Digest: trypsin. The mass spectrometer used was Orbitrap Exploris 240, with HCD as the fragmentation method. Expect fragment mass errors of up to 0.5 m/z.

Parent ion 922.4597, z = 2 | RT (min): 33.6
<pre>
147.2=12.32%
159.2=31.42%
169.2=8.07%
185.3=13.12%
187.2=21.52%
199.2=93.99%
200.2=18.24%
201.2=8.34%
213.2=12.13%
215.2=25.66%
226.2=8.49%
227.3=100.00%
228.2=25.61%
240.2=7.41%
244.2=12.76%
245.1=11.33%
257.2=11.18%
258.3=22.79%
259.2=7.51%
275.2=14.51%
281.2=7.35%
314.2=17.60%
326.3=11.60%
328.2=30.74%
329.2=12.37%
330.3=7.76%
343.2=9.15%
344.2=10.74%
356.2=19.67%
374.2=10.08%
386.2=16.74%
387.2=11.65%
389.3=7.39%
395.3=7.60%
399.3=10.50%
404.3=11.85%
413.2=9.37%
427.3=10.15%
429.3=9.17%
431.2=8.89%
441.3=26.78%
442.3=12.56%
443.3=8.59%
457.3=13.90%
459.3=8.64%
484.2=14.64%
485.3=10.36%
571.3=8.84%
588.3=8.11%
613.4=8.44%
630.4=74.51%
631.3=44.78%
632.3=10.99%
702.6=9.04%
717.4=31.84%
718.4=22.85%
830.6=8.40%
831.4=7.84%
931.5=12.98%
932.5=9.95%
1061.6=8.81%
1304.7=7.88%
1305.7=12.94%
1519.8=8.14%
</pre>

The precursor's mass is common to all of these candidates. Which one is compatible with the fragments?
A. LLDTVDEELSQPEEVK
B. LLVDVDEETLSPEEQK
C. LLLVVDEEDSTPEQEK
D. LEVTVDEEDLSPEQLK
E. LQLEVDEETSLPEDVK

Selected: B, LLVDVDEETLSPEEQK. Match counts for b and y ions: 3 for A, 12 for B, 4 for C, 2 for D and 3 for E.

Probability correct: 0.99
Explained peaks:
147.2 → y1
199.2 → a2
227.3 → b2
257.2 → y2-18
258.3 → y2-17
275.2 → y2
326.3 → b3
386.2 → y3-18
404.3 → y3
441.3 → b4
613.4 → y5-17
630.4 → y5
702.6 → y12^2
717.4 → y6
830.6 → y7
931.5 → y8
1304.7 → y11